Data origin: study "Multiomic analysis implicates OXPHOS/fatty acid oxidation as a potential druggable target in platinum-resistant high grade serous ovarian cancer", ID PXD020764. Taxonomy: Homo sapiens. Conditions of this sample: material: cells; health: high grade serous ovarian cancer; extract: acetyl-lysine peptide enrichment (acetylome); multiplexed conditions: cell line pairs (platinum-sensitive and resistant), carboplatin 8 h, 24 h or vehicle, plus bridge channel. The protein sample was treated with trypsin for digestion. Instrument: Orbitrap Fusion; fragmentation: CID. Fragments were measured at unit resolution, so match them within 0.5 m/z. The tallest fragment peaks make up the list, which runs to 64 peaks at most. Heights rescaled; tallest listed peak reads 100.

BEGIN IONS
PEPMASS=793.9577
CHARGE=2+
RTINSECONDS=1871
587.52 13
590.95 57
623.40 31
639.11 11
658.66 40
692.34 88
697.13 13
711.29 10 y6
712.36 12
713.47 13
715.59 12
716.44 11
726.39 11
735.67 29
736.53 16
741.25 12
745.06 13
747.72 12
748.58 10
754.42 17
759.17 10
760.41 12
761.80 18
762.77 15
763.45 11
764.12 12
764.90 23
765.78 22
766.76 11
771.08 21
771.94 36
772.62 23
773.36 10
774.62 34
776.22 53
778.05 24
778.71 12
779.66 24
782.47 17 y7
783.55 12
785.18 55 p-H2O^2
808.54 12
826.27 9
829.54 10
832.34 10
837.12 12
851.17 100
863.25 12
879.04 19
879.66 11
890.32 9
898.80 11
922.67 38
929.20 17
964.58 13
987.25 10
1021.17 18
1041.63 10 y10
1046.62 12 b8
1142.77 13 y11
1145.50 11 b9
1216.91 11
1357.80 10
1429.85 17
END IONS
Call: [TMT6plex]-TNTTASAK[Acetyl]VAPVR
Chance of being right: 0.99
Mods: a TMT 6/10/11-plex tag on the N-terminus and acetylation on K8
Molecular formula: C65[13C]4H120N19[15N]O22
Theoretical neutral mass: 1585.8991 Da
Mass error: +1.1 ppm
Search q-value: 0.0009
Protein: Treacle protein (TCOF1, Q13428)
Position in protein: 648-660
Taxon: Homo sapiens
Measured neutral mass: 1585.901 Da
Order taken from the database: T1-N2, T4-S6, A10-R13